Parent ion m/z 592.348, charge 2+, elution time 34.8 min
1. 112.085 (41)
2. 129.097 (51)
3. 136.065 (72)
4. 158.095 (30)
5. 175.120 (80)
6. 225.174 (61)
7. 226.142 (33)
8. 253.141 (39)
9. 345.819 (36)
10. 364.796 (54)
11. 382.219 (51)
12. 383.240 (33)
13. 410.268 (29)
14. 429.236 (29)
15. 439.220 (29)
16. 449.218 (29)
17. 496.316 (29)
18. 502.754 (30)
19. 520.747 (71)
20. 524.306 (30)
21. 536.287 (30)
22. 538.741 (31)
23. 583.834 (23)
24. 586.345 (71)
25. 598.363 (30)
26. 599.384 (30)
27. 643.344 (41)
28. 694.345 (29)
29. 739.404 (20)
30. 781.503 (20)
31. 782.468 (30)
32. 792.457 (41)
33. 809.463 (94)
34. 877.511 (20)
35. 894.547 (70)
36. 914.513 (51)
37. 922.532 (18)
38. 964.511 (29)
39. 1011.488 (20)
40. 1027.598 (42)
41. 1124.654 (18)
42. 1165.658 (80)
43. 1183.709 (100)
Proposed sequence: RLSALGPGGLSR, firm
Modifications: none
Molecular formula: C50H90N18O15
Calculated monoisotopic mass: 1182.6833 Da
Explained intensity: 28%
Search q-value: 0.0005
Species: Corynebacterium glutamicum
Order not shown by the fragments: S3-L5, P7-G9
Ion assignments:
y1-NH3 158.095
y1 175.120
precursor-NH3^2+ 583.834
b6 598.363
y7 643.344
y8-NH3 739.404
b9 809.463
a10 894.547
y10 914.513
b10 922.532
y11 1027.598

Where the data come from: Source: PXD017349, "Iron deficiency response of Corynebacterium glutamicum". The biological source of the sample is Corynebacterium glutamicum ATCC 13032. Digestion of the proteins employed trypsin. The instrument used was TripleTOF 6600.